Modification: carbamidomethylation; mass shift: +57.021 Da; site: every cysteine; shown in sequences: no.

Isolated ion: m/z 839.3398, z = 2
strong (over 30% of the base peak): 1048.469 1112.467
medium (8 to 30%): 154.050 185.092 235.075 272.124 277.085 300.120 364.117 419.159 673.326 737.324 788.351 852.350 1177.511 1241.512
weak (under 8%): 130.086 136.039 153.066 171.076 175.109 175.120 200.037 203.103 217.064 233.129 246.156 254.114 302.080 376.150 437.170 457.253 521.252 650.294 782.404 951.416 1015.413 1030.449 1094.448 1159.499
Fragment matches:
y1 175.120
y2 246.156
y4 521.252
y5 650.294
y6 737.324
y7 852.350
y8 1015.413
y9 1112.467
y10 1241.512
b2 203.103
b4 437.170
y4-CH4SO 457.253
y6-CH4SO 673.326
y7-CH4SO 788.351
y8-CH4SO 951.416
y9-CH4SO 1048.469
y9-H2O 1094.448
y10-CH4SO 1177.511
b2-H2O 185.092
b3-H2O 272.124
b4-H2O 419.159
a2 175.109
SM[Oxidation]E internal 364.117
PYD internal 376.150
Shortlist: {"TTSM[Oxidation]EPYDSEQM[Oxidation]AR": "99%"}
PTMs: oxidation on M4 and oxidation on M12
Calculated monoisotopic mass: 1676.6658 Da
Bonds covered: 10 of 13
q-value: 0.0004
Precursor neutral mass: 1676.665 Da
Order taken from the database: S3-M4, Q11-M12

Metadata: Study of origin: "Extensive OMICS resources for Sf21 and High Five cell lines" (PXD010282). Species listed for the study: Spodoptera frugiperda and Trichoplusia ni. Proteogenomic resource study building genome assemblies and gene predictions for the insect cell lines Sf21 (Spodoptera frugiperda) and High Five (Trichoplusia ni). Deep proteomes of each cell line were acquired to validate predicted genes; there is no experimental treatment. Sample details: strain: Sf21; material: cells; extract: tryptic peptides, high pH reversed-phase prefractionated; method: MaxQuant Andromeda peak list, HCD FTMS. The digest was prepared with trypsin. Where isotope peaks gave a fragment's charge, it was converted to its singly charged m/z.